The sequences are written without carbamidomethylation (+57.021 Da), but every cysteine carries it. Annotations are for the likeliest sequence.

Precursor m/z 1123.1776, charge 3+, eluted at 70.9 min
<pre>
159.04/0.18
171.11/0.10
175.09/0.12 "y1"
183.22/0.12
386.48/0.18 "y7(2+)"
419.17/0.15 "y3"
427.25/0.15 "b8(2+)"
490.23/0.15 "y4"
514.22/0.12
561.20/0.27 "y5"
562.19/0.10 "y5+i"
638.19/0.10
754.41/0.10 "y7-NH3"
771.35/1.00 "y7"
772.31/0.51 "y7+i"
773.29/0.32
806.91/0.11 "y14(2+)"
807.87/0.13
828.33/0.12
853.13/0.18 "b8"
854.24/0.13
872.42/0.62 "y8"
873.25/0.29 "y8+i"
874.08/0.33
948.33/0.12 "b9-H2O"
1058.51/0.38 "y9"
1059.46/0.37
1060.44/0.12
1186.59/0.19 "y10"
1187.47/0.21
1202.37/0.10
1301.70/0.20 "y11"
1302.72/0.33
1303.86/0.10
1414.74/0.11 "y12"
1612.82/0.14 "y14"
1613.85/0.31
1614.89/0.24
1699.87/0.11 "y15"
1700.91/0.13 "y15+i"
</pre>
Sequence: GTSDYDDVLSCEYYSPTLDQWTPIAAMLR, very high, 99%
PTMs: only the fixed ones
Intensity explained: 61%
Bonds covered: 13 of 28
Protein match: Kelch-like protein 9 (KLHL9, Q9P2J3)
Position in protein: 505-533
Protein's organism: Homo sapiens

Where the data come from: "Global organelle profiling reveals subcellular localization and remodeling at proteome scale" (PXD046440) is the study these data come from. Species in the dataset: Homo sapiens and Human coronavirus OC43. Experimental condition: strain: HEK293; material: cells. For digestion, trypsin was used. Fragmentation was carried out by HCD, with Orbitrap Fusion Lumos as the instrument. MS2 resolution: low (0.5 m/z tolerance).